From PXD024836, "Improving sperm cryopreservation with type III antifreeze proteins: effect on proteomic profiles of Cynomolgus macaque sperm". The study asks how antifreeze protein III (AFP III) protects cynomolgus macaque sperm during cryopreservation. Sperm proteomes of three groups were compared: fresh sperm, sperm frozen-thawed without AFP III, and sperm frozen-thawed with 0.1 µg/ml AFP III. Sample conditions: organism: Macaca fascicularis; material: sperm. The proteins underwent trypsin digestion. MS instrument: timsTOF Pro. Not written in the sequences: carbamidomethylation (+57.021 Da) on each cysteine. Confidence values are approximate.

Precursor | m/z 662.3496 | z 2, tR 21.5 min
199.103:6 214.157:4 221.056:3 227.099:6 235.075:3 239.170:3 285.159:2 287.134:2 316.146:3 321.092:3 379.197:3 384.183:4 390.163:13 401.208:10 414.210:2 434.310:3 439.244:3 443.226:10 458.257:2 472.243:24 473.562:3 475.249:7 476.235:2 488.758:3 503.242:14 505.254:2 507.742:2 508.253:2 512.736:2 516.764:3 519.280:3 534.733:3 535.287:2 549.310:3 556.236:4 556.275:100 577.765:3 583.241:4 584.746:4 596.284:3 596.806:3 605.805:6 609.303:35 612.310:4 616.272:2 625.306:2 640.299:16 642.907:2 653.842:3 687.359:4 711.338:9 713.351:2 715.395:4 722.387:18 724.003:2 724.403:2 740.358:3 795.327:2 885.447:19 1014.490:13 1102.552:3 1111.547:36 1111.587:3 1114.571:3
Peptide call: LVPEYIHAPER
Probability: 99%
Modified residues: none
Elemental formula: C61H94N16O17
Monoisotopic mass: 1322.6983 Da
Mass error: -10.3 ppm
Share of listed intensity explained: 74%
Backbone bonds with an ion: 8 of 10
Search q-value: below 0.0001
Precursor neutral mass: 1322.685 Da
Order taken from the database: P9-R11
Interpreted peaks: 227.099 = int(PE) | 287.134 = y2-NH3 | 384.183 = y3-NH3 | 390.163 = int(PEY) | 401.208 = y3 | 414.210 = int(YIH) | 439.244 = b4 | 443.226 = y7++ | 472.243 = y4 | 503.242 = int(PEYI) | 507.742 = y8++ | 556.275 = y9++ | 596.806 = y10-H2O++ | 605.805 = y10++ | 609.303 = y5 | 640.299 = int(PEYIH) | 653.842 = precursor-NH3++ | 711.338 = int(PEYIHA) | 715.395 = b6 | 722.387 = y6 | 885.447 = y7 | 1014.490 = y8 | 1111.547 = y9